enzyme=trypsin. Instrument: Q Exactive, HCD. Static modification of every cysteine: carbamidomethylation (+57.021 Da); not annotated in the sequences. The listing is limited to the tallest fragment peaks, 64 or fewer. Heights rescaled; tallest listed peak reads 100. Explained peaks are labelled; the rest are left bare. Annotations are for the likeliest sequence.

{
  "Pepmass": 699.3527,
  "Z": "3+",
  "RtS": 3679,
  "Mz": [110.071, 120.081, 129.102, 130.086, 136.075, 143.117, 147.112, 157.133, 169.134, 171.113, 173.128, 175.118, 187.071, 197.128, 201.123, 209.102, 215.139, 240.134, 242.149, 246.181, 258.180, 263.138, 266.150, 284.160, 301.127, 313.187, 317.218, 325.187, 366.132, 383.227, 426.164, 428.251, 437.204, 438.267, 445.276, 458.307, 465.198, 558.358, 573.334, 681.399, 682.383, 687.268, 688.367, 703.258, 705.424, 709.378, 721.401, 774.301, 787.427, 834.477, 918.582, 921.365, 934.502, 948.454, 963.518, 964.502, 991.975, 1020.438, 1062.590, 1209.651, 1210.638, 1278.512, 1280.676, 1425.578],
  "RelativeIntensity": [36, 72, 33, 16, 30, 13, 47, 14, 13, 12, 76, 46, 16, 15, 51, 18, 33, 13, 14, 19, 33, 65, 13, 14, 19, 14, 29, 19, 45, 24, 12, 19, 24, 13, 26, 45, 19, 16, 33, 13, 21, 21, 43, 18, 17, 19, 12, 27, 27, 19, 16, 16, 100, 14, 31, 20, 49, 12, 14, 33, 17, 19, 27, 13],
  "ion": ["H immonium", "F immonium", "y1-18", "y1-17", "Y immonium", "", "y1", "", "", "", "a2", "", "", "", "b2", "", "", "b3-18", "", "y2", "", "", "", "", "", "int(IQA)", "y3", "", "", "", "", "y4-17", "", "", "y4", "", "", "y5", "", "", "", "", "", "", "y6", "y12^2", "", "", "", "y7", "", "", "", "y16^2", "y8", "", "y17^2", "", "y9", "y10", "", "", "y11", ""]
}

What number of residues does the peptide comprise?
It has 18 residues.

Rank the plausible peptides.
ISGEEYHAFVEEFIQAVK - 99%